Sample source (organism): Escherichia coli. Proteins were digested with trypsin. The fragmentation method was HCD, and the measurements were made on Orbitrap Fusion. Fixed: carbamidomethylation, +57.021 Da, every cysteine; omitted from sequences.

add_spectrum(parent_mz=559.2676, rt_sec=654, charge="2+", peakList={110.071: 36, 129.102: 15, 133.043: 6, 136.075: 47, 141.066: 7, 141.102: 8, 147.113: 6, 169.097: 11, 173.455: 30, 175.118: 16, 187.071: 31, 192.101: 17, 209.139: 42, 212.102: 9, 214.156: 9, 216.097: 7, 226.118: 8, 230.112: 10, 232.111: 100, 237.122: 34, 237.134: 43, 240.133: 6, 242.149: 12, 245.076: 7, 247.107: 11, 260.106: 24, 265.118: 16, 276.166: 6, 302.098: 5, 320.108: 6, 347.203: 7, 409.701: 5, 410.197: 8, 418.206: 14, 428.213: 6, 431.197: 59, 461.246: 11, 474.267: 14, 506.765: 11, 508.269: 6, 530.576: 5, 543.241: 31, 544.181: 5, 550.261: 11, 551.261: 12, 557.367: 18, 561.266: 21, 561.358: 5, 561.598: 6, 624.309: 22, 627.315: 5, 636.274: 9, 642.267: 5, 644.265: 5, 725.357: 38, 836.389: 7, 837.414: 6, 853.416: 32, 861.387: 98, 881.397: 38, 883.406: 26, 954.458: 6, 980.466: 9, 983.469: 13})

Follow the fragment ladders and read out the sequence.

The precursor at m/z 559.2676 with charge 2+ has a neutral mass of 1116.521 Da.

Beginning at water plus a proton (19.018), read the y ions from the C-terminus:
y1 175.118: +156.100 = R
y2 276.166: +101.048 = T
y3 347.203: +71.037 = A
y4 461.246: +114.043 = N
y5 624.309: +163.063 = Y
y6 725.357: +101.048 = T
y7 853.416: +128.059 = Q
y8 954.458: +101.042 = T
The whole peptide (MH+) lies 163.07 above the last y ion, matching Y

This spectrum was matched to YTQTYNATR, which has a computed mass of 1116.520 Da.

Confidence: 0.99
Marked peaks: imm(Y) = 136.075; y1 = 175.118; a2 = 237.122; b2-H2O = 247.107; b2 = 265.118; y2 = 276.166; y3 = 347.203; y7-H2O(2+) = 418.206; y4 = 461.246; parent-H2O(2+) = 550.261; y5 = 624.309; y6 = 725.357; y7-NH3 = 836.389; y7 = 853.416; y8 = 954.458